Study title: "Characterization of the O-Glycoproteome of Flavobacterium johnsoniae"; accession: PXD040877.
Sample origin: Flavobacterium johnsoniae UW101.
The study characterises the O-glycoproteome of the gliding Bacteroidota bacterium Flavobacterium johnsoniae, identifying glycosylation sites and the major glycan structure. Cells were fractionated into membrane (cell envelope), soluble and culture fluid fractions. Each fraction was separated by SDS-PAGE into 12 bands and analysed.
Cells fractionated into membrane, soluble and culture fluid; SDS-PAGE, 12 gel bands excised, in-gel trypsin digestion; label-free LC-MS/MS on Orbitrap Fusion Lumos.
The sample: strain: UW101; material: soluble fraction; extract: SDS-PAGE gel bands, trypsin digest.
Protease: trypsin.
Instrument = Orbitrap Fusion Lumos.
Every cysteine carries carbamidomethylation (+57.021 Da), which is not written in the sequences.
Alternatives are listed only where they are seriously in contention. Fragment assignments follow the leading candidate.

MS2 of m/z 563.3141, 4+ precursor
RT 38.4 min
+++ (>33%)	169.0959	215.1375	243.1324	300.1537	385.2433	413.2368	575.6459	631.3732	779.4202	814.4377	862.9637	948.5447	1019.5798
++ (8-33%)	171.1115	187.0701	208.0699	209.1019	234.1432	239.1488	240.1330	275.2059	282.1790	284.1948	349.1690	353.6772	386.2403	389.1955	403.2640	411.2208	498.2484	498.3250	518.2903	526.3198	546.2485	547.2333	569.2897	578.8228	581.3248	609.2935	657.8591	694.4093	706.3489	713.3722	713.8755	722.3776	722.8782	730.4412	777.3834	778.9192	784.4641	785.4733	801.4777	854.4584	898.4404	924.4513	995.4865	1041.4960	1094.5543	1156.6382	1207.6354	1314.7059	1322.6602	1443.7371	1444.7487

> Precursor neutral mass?
Computed: 2249.227 Da. Method: (m/z − 1.00728) × 4.

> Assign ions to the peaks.
275.21 y2+, 403.26 y3+, 518.29 y4+, 631.37 y5+, 730.44 y6+, 801.48 y7+, 948.54 y8+, 1019.58 y9+, 1156.64 y10+, 578.82 y10++, 1314.71 y12+, 657.86 y12++, 1443.74 y13+, 722.38 y13++, 778.92 y14++, 814.44 y15++, 862.96 y16++, 575.65 y16+++, 243.13 b2+, 300.15 b3+, 413.24 b4+, 526.32 b5+, 694.41 b7+, 386.24 y3-NH3+, 713.37 y13-H2O++, 854.46 y16-NH3++, 215.14 a2+, 385.24 a4+, 498.33 a5+, 169.10 PA internal, 171.11 GI internal, 187.07 EG internal, 209.10 AH internal, 282.18 IPA internal, 284.19 GII internal, 411.22 PAIE internal, 569.29 PAIESA internal, 713.88 y13-H2O++ 13C, 722.88 y13++ 13C, 779.42 y14++ 13C, 1444.75 y13+ 13C

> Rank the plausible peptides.
LEGIIPAIESAHAFAVLDQKK
Confidence in the match: 99%

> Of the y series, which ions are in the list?
y2, y3, y4, y5, y6, y7, y8, y9, y10, y12, y13, y14, y15 and y16.